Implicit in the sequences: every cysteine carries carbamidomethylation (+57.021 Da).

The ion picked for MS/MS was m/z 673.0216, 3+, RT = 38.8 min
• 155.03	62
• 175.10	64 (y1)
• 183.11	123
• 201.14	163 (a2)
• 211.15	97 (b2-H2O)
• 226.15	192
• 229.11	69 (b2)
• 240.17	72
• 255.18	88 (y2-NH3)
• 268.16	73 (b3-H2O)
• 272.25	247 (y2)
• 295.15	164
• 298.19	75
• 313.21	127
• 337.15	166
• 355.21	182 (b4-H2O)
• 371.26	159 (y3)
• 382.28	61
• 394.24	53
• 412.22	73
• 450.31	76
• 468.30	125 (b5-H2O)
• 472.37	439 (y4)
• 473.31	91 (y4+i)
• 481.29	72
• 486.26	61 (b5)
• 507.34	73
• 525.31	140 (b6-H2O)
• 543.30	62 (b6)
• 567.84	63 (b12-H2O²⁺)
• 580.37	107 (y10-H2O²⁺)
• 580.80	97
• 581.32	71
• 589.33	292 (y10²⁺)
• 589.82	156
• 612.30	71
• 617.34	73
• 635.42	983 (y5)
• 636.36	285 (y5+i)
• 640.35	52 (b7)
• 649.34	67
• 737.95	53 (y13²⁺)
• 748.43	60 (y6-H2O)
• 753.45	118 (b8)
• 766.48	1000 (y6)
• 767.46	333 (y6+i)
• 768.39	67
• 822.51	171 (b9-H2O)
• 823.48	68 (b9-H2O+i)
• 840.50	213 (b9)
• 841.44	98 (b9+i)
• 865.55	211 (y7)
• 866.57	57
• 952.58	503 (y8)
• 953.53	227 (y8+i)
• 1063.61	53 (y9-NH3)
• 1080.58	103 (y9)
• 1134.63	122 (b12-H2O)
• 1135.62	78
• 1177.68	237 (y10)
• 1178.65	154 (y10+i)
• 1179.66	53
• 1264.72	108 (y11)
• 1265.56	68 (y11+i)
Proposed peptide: EVGSLGPISPQSVMYTVPR (prob. 99%)
Modified residues: none
Molecular formula: C89H145N23O28S
Calculated mass: 2016.0350 Da
Precursor mass error: +3.9 ppm
Matched intensity: 78%
From protein: Large ribosomal subunit protein uL3 (rpl3, A9A5J4)
Location: 230-248
Protein's organism: Nitrosopumilus maritimus
Stretches of unproven order: E1-V2, G3-L5

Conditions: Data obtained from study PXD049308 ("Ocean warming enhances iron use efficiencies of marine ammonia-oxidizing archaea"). The sample was sourced from Nitrosopumilus maritimus SCM1. Experimental condition: strain: SCM1; material: whole cells; medium: trace metal clean medium with 1 mM ammonia. Proteins were cut into peptides with trypsin. The mass spectrometer used for acquisition was Orbitrap Fusion. Fragments were measured at unit resolution, so match them within 0.5 m/z.